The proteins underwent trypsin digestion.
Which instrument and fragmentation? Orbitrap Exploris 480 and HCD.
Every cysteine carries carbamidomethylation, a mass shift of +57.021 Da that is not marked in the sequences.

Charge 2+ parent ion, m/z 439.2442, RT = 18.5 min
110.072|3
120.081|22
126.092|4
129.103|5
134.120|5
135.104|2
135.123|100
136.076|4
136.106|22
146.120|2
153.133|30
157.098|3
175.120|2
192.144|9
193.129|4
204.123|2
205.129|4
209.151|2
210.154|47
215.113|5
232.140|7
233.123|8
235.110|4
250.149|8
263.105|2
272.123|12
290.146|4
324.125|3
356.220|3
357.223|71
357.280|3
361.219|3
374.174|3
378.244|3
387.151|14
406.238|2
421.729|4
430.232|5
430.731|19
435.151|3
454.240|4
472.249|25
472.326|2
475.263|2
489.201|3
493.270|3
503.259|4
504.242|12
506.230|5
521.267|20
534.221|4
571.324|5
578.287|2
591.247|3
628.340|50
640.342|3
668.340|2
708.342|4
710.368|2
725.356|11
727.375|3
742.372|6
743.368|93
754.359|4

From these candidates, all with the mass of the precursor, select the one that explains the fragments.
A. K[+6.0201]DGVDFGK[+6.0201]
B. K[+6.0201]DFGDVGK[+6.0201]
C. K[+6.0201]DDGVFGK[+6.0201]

Best fit: A
Per candidate, the matched b and y ions number 12 for A, 8 for B and 9 for C.

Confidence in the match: 0.99
Identified fragments: 120.081 (Imm-F), 129.103 (int(GV-CO)), 135.123 (y1-H2O), 136.106 (y1-NH3), 153.133 (y1), 157.098 (int(GV)), 192.144 (y2-H2O), 193.129 (y2-NH3), 210.154 (y2), 232.140 (b2-H2O), 233.123 (b2-NH3), 235.110 (int(DF-CO)), 250.149 (b2), 263.105 (int(DF)), 272.123 (int(DGV)), 290.146 (b3-NH3), 357.223 (y3), 378.244 (a4), 387.151 (int(DGVD)), 406.238 (b4), 430.731 (precursor-NH3++), 454.240 (y4-H2O), 472.249 (y4), 493.270 (a5), 503.259 (b5-H2O), 504.242 (b5-NH3), 521.267 (b5), 571.324 (y5), 628.340 (y6), 640.342 (a6), 668.340 (b6), 725.356 (b7), 743.368 (y7)